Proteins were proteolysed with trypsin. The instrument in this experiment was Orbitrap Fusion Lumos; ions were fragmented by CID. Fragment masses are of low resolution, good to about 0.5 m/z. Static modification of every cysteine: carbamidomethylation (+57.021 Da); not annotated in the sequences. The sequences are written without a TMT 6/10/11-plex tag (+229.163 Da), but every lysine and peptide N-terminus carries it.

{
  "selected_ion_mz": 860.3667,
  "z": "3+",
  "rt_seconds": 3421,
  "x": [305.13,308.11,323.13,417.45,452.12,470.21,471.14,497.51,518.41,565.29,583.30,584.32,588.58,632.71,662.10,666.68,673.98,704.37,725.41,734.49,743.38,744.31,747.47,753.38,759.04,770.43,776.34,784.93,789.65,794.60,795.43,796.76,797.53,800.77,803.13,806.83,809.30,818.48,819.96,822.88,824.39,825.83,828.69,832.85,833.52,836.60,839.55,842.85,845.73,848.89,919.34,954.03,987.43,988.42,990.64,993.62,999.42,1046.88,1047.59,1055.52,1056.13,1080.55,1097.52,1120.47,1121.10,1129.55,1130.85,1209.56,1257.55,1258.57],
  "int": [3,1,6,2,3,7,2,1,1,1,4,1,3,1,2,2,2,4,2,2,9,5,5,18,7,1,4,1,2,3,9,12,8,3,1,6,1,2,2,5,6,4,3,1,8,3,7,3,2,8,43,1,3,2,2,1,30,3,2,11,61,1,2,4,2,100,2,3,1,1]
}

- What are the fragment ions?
  y3 +CGS	323.13
y4 +M(ox)	470.21
y5 +L	583.30
y6 +C	743.38
y8 +DE	987.43
y10 +NR	1257.55
b6	833.52
b12 2+	796.76
b14 2+ +DE	919.34
b15 2+ +C	999.42
b16 2+ +L	1055.52
y3-H2O	305.13
y4-H2O	452.12
y4 13C	471.14
y5 13C	584.32
y6 13C	744.31
y8 13C	988.42
y10 13C	1258.57

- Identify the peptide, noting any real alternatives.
  NTAAM(ox)VCSLENRDECLM(ox)CGS
Estimated confidence: 0.99
Close rivals: none found

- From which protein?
  Ribonucleoside-diphosphate reductase large subunit (RRM1, P23921), residues 773 to 792.

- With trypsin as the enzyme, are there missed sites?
  Uncut after R12; total 1.